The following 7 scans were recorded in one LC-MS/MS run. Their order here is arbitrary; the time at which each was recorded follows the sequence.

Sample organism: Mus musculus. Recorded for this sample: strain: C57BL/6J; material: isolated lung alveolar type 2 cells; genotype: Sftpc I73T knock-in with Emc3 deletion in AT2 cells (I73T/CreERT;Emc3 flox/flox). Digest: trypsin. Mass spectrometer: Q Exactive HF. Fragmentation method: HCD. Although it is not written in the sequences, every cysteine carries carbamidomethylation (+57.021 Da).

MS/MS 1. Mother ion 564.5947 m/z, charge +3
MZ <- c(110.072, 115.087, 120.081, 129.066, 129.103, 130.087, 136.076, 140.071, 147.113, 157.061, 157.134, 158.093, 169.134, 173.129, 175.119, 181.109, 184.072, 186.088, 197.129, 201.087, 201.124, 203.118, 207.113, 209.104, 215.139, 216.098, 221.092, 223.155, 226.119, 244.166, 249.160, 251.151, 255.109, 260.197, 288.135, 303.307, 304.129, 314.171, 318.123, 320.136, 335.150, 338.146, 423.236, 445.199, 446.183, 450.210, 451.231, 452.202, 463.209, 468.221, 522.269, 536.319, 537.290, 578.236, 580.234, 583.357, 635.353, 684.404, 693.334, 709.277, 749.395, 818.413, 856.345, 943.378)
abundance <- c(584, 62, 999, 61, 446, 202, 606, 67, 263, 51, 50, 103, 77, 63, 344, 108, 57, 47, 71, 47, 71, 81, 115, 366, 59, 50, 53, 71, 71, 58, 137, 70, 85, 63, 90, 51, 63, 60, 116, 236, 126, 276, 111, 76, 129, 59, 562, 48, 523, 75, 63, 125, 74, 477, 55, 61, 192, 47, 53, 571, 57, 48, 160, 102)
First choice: HAELIANSFMDQCR
Confidence: 99%
Next best: none found
Interpreted peaks:
110.072 imm H
120.081 imm F
158.093 y1-17
175.119 y1
181.109 a2
186.088 int(AN)
201.087 int(AE)
209.104 b2
226.119 b4^2+
314.171 int(AEL)
318.123 y2-17
320.136 b3-18
335.150 y2
338.146 b3
423.236 a4
445.199 y3-18
446.183 y3-17
451.231 b4
463.209 y3
578.236 y4
635.353 b6
709.277 y5
749.395 b7
818.413 b8-18
856.345 y6
943.378 y7
tR = 73.4 min

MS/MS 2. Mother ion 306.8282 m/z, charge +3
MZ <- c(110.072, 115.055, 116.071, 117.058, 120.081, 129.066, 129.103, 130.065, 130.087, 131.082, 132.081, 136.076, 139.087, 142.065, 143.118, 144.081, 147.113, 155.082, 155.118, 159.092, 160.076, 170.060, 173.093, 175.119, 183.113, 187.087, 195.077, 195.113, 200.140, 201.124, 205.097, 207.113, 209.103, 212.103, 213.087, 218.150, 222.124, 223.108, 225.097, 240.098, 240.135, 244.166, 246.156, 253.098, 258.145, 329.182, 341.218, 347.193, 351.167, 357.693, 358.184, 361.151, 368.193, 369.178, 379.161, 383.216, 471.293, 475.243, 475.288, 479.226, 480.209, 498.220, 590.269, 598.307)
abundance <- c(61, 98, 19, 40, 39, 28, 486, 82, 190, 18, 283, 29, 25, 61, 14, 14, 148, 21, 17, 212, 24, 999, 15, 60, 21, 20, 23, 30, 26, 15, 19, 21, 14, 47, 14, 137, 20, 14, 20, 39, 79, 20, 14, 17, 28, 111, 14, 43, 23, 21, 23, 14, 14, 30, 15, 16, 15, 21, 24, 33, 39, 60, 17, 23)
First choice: WQEKEAK
Confidence: 98%
Next best: none found
Interpreted peaks:
129.103 y1-18
130.087 y1-17
147.113 y1
159.092 imm W
200.140 y2-18
201.124 y2-17
218.150 y2
329.182 y3-18
347.193 y3
351.167 b5^2+
357.693 y6-18^2+
358.184 y6-17^2+
475.288 y4
tR = 8.7 min

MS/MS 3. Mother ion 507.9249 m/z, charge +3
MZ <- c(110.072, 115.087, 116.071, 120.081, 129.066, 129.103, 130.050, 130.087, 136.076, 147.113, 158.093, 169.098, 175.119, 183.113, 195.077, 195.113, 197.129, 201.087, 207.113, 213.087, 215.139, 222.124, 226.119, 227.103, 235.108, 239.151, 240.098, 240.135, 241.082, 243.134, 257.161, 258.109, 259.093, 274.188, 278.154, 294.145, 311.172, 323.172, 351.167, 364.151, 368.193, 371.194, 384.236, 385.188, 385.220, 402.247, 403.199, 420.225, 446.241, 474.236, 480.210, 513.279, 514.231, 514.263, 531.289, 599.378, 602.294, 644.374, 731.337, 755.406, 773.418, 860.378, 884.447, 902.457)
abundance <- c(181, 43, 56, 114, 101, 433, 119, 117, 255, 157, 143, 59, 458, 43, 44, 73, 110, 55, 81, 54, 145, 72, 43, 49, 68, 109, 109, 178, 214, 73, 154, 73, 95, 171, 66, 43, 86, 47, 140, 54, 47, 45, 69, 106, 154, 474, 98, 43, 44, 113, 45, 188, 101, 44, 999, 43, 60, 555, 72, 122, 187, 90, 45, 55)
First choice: QKYAEEELEQVR
Confidence: 99%
Next best: none found
Interpreted peaks:
136.076 imm Y
158.093 y1-17
175.119 y1
201.087 int(AE)
207.113 int(YA-28)
215.139 int(EL-28)
235.108 int(YA)
239.151 b2-18
240.098 int(EQ-18)
240.135 b2-17
241.082 int(EE-18)
243.134 int(EL)
257.161 b2
258.109 int(EQ)
259.093 int(EE)
274.188 y2
364.151 int(YAE)
371.194 int(LEQ)
384.236 y3-18
385.220 y3-17
402.247 y3
403.199 b3-17
420.225 b3
474.236 b4-17
513.279 y4-18
514.263 y4-17
531.289 y4
602.294 b5-18
644.374 y5
731.337 b6-18
755.406 y6-18
773.418 y6
860.378 b7-18
884.447 y7-18
902.457 y7
tR = 40.3 min

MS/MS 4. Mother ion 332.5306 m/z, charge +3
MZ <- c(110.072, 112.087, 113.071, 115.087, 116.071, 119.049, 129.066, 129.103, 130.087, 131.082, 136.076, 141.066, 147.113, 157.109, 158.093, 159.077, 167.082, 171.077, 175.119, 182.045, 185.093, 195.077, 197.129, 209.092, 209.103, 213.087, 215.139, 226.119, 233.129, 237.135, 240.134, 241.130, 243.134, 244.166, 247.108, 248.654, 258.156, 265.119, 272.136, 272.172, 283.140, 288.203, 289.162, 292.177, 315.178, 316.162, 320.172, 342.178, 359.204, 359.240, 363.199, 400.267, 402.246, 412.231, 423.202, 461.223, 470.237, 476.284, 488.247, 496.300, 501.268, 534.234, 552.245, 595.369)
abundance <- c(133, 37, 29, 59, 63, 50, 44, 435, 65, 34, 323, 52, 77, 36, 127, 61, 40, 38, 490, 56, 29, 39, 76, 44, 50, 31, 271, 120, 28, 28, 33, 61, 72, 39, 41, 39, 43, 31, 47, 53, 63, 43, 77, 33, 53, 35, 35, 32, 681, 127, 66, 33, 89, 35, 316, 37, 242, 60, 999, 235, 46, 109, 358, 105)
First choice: TGNKVHAIR
Confidence: 99%
Next best: none found
Interpreted peaks:
110.072 imm H
112.087 imm R-17
131.082 a2
141.066 b2-18
157.109 y1-18
158.093 y1-17
159.077 b2
175.119 y1
248.654 y4^2+
288.203 y2
359.240 y3
496.300 y4
595.369 y5
tR = 8.3 min

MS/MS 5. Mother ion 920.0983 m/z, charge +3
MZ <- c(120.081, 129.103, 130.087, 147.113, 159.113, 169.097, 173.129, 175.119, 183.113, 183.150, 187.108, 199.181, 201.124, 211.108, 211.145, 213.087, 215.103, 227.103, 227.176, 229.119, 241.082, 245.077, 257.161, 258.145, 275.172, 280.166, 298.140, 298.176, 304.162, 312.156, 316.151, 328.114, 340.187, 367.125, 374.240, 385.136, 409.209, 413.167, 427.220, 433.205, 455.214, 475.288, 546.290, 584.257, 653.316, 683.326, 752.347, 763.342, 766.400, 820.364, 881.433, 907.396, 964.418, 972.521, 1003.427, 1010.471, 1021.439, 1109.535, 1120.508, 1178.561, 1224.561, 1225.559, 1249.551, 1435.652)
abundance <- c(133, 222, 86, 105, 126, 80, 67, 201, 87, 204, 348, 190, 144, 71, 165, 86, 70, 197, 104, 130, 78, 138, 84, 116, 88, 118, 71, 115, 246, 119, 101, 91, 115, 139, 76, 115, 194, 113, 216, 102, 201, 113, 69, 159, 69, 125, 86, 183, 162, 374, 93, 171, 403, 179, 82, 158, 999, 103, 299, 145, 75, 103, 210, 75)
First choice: DVPLSEPEIDEVSVEVGGSGGCLEER
Confidence: 98%
Next best: none found
Interpreted peaks:
173.129 int(LS-28)
175.119 y1
183.113 int(LS-18)
183.150 int(PL-28)
187.108 a2
201.124 int(LS)
211.145 int(PL)
215.103 b2
227.103 int(EP)
229.119 int(ID)
245.077 int(DE)
280.166 int(PLS-18)
298.140 int(EVS-18)
298.176 int(PLS)
304.162 y2
312.156 b3
316.151 int(EVS)
340.187 int(PEI)
427.220 int(PLSE)
433.205 y3
455.214 int(PEID)
546.290 y4
584.257 int(PEIDE)
653.316 int(PLSEPE)
683.326 int(PEIDEV)
763.342 y6
820.364 y7
907.396 y8
964.418 y9
1003.427 y10-18
1021.439 y10
1120.508 y11
1224.561 b11
1225.559 b11 isotope
1249.551 y12
1435.652 y14
tR = 104.7 min

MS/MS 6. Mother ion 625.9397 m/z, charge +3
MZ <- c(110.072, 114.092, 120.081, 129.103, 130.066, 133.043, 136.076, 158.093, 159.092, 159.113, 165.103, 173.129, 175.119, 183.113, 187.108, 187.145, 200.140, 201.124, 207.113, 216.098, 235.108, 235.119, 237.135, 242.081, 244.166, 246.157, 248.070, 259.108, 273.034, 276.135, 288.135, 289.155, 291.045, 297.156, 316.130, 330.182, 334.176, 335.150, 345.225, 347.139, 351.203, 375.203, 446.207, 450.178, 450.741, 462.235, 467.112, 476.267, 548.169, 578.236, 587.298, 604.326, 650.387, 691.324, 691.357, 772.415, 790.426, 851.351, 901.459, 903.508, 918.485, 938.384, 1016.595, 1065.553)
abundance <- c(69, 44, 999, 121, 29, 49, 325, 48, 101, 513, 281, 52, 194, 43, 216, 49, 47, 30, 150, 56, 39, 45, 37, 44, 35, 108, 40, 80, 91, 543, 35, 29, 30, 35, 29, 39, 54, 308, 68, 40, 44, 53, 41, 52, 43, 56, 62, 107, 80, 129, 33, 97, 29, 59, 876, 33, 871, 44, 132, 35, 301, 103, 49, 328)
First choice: AYSTWETVSCLQDCR
Confidence: 99%
Next best: none found
Interpreted peaks:
133.043 imm C(cam)
136.076 imm Y
158.093 y1-17
159.092 imm W
175.119 y1
207.113 a2
235.108 b2
335.150 y2
450.178 y3
578.236 y4
691.324 y5
851.351 y6
938.384 y7
Probable co-eluting peptide: SVFQVSQMVAR (2+), giving b2 187.108, y2 246.157, b3 334.176, y3 345.225, b4 462.235, y4 476.267, y5 604.326, y6 691.357, y7 790.426, y8 918.485, y9 1065.553
tR = 85.6 min

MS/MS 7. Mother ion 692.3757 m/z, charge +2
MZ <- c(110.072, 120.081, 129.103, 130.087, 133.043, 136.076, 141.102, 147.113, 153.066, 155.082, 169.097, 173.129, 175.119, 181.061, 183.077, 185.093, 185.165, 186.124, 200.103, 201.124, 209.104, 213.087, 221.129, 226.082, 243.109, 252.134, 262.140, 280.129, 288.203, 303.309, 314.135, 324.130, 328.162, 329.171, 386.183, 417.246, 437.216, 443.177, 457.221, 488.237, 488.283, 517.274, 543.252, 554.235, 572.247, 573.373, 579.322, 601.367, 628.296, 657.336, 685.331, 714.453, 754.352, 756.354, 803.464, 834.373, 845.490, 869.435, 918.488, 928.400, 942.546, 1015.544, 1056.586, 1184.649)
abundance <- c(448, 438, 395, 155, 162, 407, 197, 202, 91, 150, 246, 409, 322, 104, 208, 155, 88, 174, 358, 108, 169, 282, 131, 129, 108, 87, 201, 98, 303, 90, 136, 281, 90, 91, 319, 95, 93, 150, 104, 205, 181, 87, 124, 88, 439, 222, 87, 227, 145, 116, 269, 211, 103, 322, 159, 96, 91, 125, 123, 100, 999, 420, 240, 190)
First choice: AQQNPMLLAELR
Confidence: 99%
Next best: none found
Interpreted peaks:
175.119 y1
183.077 b2-17
200.103 b2
288.203 y2
328.162 b3
417.246 y3
488.283 y4
601.367 y5
714.453 y6
845.490 y7
942.546 y8
1056.586 y9
1184.649 y10
tR = 99.0 min